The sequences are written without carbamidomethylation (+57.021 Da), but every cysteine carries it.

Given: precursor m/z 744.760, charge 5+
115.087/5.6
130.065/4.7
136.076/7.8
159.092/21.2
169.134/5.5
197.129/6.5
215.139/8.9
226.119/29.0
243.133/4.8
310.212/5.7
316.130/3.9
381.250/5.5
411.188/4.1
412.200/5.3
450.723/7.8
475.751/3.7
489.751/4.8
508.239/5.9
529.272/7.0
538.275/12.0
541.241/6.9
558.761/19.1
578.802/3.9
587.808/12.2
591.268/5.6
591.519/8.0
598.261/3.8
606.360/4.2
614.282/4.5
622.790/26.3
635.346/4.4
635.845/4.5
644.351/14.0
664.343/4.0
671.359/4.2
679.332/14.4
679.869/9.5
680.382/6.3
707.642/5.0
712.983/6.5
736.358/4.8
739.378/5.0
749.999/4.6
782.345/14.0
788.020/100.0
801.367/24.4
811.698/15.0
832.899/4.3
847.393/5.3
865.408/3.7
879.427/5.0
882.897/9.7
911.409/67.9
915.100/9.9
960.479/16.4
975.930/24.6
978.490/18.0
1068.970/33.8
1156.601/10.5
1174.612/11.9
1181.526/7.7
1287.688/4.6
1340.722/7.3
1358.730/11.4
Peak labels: 450.72 y8++; 508.24 y9++ +D; 558.76 y10++ +T; 622.79 y11++ +Q; 679.33 y12++ +L; 801.37 y14++ +DE; 882.90 y15++ +Y; 911.41 y16++ +G; 975.93 y17++ +E; 1068.97 y18++ +W; 712.98 y18+++; 1181.53 y20++ +PQ; 788.02 y20+++; 811.70 y21+++ +A; 243.13 b2 +EL; 736.36 b7; 865.41 b8 +E; 978.49 b9 +L; 489.75 b9++; 538.28 b10++ +P; 1174.61 b11 +V; 587.81 b11++; 1287.69 b12 +L; 644.35 b12++; 1358.73 b13 +A; 679.87 b13++; 614.28 y11-NH3++; 411.19 b4-H2O; 847.39 b8-H2O; 960.48 b9-H2O; 529.27 b10-H2O++; 1156.60 b11-H2O; 578.80 b11-H2O++; 635.35 b12-H2O++; 1340.72 b13-H2O; 215.14 a2; 169.13 PV-CO internal; 197.13 PV internal; 226.12 PQ internal; 310.21 LPV internal; 316.13 WE internal; 381.25 PVLA internal; 412.20 PQW internal; 541.24 PQWE internal; 598.26 PQWEG internal; 606.36 PVLAPQ internal; 136.08 Imm-Y; 159.09 Imm-W; 635.85 b12-H2O++ M+1
Match: ELDALGHELPVLAPQWEGYDELQTDGNRSSHSR
Certainty: 0.99
Modified residues: none | Formula: C160H243N47O56 | Monoisotopic mass: 3718.7612 Da | Bond coverage: 18 of 32

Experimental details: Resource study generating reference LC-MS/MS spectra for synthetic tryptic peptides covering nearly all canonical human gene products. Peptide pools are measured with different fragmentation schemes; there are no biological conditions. Sample conditions: run type: standard. How were the ions fragmented? By HCD. No biological sample was used; the peptides were synthesised.